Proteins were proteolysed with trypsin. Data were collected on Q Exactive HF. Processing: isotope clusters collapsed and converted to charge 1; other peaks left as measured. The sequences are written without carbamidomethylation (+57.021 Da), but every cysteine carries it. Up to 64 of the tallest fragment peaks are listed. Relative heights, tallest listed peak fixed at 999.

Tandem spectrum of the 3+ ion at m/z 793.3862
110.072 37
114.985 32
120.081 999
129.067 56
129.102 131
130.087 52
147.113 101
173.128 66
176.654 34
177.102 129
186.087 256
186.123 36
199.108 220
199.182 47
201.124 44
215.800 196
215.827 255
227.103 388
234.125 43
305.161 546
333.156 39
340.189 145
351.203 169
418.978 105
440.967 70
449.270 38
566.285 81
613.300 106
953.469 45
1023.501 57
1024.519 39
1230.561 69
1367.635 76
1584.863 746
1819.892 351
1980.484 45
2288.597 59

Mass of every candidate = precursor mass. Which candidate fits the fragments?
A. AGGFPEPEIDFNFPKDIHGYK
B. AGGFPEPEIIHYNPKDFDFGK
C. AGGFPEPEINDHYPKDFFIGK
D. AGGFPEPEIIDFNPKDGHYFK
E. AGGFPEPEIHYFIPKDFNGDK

B (AGGFPEPEIIHYNPKDFDFGK). Ion matches (b and y): 6 for A, 10 for B, 6 for C, 7 for D and 6 for E.

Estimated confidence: confident, 99%
Annotated peaks: 110.07 (imm. H), 120.08 (imm. F), 129.07 (b2), 129.10 (y1-18), 130.09 (y1-17), 147.11 (y1), 186.09 (b3), 186.12 (y2-18), 199.11 (internal PE-28), 227.10 (internal PE), 305.16 (a4), 333.16 (b4), 340.19 (internal PEI), 351.20 (y3), 566.29 (internal PEPEI), 613.30 (y5), 953.47 (y8), 1023.50 (y17(2+)), 1367.64 (y11), 1819.89 (y15)